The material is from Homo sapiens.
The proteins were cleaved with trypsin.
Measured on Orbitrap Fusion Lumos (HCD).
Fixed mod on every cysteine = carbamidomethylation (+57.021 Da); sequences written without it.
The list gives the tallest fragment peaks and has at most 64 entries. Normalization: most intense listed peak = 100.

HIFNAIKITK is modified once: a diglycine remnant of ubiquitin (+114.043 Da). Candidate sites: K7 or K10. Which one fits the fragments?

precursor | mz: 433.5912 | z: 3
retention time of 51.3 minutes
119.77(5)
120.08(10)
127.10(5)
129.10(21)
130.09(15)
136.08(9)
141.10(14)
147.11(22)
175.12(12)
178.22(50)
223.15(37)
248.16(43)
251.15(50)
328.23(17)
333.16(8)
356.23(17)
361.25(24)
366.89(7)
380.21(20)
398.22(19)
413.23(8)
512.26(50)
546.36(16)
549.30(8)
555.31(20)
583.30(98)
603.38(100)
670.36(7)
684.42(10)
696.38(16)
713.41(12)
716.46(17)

The modification is located at K7, i.e. HIFNAIK[+114.0429]ITK. Compatible with y1+ at 147.11, y2+ at 248.16 and y3+ at 361.25: K7. Not compatible: K10.

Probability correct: 99%
Assignments: 603.38 -> y4+; 583.30 -> b5+; 251.15 -> b2+; 512.26 -> b4+; 248.16 -> y2+; 223.15 -> a2+; 361.25 -> y3+; 147.11 -> y1+; 129.10 -> y1-H2O+; 380.21 -> b3-H2O+; 555.31 -> a5+; 398.22 -> b3+; 328.23 -> internal IK[+114.0429]-CO; 356.23 -> internal IK[+114.0429]; 716.46 -> y5+; 696.38 -> b6+; 130.09 -> y1-NH3+; 120.08 -> immonium F; 333.16 -> internal FNA